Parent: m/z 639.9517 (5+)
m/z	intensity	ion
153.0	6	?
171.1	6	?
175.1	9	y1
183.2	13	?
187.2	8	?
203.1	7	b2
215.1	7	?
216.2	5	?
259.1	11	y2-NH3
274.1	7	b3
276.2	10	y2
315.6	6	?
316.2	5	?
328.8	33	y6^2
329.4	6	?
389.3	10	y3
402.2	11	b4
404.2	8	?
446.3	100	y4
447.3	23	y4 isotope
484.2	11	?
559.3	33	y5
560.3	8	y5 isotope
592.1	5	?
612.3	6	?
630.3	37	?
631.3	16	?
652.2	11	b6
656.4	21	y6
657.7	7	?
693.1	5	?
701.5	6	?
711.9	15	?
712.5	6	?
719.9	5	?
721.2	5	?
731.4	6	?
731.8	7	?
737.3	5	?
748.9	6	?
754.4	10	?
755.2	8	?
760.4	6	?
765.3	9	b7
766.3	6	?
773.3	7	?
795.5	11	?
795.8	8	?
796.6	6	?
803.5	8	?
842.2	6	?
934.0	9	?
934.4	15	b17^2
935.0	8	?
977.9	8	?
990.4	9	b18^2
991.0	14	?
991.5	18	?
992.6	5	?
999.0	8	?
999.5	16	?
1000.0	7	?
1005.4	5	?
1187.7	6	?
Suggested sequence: SDAQIHIPRLSISGNYNLKTLMSPLGITR [99%]
Modifications: none; Elemental formula: C140H235N41O42S; Precursor error: -0.4 ppm; Share of listed intensity explained: 45%; Backbone bonds with an ion: 13 of 28; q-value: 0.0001; Stretches of unproven order: S1-D2, I5-H6, P8-N17, K19-S23

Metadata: Organism: Mus musculus. The proteins underwent trypsin digestion. Low-resolution MS/MS; allow 0.5 m/z on fragment masses.